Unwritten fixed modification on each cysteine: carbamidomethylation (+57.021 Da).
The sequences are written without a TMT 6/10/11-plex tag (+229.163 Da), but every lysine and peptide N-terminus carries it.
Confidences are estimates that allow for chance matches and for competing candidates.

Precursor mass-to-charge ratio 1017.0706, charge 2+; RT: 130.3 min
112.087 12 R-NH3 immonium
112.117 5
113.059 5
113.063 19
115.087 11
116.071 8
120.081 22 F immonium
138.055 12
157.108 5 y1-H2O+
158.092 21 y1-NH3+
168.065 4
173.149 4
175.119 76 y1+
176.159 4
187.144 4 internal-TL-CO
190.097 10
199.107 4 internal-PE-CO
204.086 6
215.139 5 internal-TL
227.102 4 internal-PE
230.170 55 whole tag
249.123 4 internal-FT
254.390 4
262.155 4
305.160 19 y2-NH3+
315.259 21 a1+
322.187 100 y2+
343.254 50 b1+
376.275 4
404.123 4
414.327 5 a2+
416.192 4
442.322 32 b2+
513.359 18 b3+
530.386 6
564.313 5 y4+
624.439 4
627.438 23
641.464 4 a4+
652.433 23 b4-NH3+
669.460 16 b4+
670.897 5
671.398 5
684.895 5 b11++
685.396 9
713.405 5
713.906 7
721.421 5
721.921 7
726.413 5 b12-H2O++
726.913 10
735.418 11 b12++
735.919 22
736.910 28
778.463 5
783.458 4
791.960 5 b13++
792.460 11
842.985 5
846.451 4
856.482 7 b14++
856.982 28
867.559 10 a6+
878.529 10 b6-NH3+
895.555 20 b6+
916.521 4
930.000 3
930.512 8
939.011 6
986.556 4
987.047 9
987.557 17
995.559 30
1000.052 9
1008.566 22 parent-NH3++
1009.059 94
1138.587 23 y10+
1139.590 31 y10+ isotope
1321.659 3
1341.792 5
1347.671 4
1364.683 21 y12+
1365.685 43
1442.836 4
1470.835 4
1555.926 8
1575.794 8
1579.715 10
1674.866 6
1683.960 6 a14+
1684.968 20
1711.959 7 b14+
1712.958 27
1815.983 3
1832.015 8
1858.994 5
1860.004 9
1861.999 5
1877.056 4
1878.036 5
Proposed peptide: LVARPEPATGFTLEFR, very strong
Mods: only the fixed ones
Molecular formula: C91[13C]4H150N23[15N]O25
Monoisotopic mass: 2032.1309 Da
Precursor mass error: -2.1 ppm
Bonds covered: 10 of 15
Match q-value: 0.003
Source protein: Fascin (Fscn1, Q61553)
Position in protein: 202-217
Residues the ladder does not order: P5-E6, P7-F11

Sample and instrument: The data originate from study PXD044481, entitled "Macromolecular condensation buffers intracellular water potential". Organism: Mus musculus. Recorded for this sample: material: primary lung fibroblasts; tmt channels: control, hypoosmotic, hyperosmotic, low temperature, high temperature (duplicates) mixed in one run. Digestion: trypsin. Setup: Q Exactive, HCD.